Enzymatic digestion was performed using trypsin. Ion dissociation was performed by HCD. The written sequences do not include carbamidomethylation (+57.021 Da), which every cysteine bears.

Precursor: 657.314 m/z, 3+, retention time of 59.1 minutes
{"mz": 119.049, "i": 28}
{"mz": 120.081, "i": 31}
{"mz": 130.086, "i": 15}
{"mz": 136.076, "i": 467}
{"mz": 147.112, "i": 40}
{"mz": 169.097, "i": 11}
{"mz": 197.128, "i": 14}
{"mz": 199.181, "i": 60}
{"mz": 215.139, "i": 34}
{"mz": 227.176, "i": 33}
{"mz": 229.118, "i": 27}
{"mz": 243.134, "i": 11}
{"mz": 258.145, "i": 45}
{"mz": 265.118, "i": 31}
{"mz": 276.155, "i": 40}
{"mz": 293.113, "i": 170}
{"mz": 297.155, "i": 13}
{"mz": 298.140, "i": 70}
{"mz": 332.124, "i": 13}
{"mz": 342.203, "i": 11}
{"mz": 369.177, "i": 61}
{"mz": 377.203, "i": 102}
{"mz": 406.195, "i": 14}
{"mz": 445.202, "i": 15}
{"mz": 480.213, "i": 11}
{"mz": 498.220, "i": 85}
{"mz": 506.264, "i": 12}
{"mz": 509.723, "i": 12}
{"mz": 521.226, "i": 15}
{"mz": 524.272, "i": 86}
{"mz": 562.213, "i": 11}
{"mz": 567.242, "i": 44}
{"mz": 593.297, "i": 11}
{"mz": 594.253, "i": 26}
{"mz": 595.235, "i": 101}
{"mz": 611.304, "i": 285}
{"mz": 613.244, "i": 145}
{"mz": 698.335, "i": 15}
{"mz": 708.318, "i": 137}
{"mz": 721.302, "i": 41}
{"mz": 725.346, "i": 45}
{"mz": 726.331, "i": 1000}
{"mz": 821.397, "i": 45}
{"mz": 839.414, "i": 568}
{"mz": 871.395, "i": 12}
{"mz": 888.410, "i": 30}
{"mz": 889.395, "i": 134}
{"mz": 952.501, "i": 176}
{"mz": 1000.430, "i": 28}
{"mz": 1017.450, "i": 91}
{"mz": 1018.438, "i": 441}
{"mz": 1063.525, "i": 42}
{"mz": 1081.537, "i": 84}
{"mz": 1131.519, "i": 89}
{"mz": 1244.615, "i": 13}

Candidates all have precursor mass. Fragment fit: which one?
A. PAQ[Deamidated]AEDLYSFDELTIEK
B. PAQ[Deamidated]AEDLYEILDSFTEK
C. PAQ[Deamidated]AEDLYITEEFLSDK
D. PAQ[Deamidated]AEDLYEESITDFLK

Answer: B, PAQ[Deamidated]AEDLYEILDSFTEK. Matches (b and y ions) = 11 for A, 18 for B, 10 for C and 12 for D.

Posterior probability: 0.99
Annotation: 726.331 (b7); 839.414 (y7); 136.076 (immonium Y); 1018.438 (b9); 611.304 (y5); 952.501 (y8); 293.113 (internal YE); 613.244 (b6); 708.318 (b7-18); 889.395 (b8); 377.203 (y3); 595.235 (b6-18); 1131.519 (b10); 524.272 (y4); 498.220 (b5); 1081.537 (y9); 298.140 (b3); 369.177 (b4); 199.181 (internal IL-28); 258.145 (y2-18); 821.397 (y7-18); 1063.525 (y9-18); 276.155 (y2); 147.112 (y1); 215.139 (internal EI-28); 227.176 (internal IL); 120.081 (immonium F); 265.118 (internal YE-28); 1000.430 (b9-18); 229.118 (internal DL); 130.086 (y1-17); 698.335 (a7); 521.226 (internal EDLY); 406.195 (internal LYE); 1244.615 (b11); 506.264 (y4-18); 169.097 (b2); 593.297 (y5-18); 342.203 (internal ILD); 243.134 (internal EI); 480.213 (b5-18)